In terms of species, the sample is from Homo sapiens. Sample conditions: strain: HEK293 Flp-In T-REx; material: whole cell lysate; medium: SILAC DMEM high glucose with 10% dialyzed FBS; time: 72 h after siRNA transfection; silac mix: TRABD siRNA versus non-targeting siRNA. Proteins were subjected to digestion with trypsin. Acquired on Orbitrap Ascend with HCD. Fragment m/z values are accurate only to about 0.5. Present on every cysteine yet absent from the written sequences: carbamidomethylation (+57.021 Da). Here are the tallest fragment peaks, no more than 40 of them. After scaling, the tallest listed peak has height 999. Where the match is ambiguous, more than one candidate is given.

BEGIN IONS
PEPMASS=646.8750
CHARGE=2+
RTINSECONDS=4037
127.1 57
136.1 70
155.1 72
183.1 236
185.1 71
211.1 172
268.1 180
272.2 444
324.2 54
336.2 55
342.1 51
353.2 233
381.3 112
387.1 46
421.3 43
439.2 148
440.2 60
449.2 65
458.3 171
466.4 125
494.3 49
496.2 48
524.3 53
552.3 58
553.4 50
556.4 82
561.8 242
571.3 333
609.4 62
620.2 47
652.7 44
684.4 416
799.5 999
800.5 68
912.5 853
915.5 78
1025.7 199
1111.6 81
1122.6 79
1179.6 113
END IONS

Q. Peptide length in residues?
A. Residue count: 12.

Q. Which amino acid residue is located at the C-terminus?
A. R = arginine.

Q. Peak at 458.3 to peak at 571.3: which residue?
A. The match is leucine or isoleucine (L/I): gap 113.0, residue mass 113.1.

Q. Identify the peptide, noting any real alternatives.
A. LGPLLDILADSR[+10.0083]
Match probability: 99%
Alternatives: none

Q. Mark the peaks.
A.
| m/z | ion |
|---|---|
| 185.1 | y1+ |
| 268.1 | b3+ |
| 272.2 | y2+ |
| 353.2 | a4+ |
| 381.3 | b4+ |
| 387.1 | y3+ |
| 458.3 | y4+ |
| 466.4 | a5+ |
| 494.3 | b5+ |
| 561.8 | y10++ |
| 571.3 | y5+ |
| 609.4 | b6+ |
| 684.4 | y6+ |
| 799.5 | y7+ |
| 800.5 | y7+ isotope |
| 912.5 | y8+ |
| 1025.7 | y9+ |
| 1122.6 | y10+ |
| 1179.6 | y11+ |

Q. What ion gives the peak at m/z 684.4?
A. Identity of m/z 684.4: y6+ - the last 6 residues (ILADSR), charge 1+.